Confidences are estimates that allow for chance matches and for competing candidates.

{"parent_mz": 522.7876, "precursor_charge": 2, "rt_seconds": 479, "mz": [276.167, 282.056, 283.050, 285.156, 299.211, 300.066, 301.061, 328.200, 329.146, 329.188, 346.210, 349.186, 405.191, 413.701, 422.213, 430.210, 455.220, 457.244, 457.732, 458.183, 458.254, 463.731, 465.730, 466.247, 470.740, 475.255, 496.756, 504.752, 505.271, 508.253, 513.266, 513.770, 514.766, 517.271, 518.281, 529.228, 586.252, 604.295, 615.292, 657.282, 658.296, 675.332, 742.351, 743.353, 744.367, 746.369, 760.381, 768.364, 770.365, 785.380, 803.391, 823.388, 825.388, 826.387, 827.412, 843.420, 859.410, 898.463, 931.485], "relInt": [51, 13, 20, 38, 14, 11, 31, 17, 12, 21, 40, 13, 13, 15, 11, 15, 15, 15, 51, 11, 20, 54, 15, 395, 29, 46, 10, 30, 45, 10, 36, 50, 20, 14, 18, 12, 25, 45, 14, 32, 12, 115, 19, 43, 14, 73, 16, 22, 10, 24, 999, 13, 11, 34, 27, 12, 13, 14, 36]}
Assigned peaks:
mz,ion
299.211,b3+
328.200,y3-H2O+
329.146,int(EQA)
346.210,y3+
457.244,y4-H2O+
457.732,y9-NH3++
466.247,y9++
475.255,y4+
604.295,y5+
675.332,y6+
746.369,y7+
785.380,y8-H2O+
803.391,y8+
898.463,b9+
931.485,y9+
Peptide call: LKGAAEEQAK (99%)
Modifications: none; Molecular formula: C44H77N13O16; Precursor error: -0.5 ppm; Intensity explained: 66%; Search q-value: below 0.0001; Protein's organism: Myxococcus xanthus; Order taken from the database: Q8-A9

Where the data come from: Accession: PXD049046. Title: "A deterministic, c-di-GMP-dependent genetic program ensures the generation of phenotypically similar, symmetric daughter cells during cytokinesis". Source species: Myxococcus xanthus. Sample conditions: material: cells; treatment: biotin 100 µM and cephalexin 35 µg/ml; time: 4 h; medium: 1% CTT liquid medium; extract: streptavidin enrichment of biotinylated proteins, on-bead tryptic digest. The digesting enzyme was trypsin. MS/MS on Orbitrap Exploris 480, fragmentation by HCD.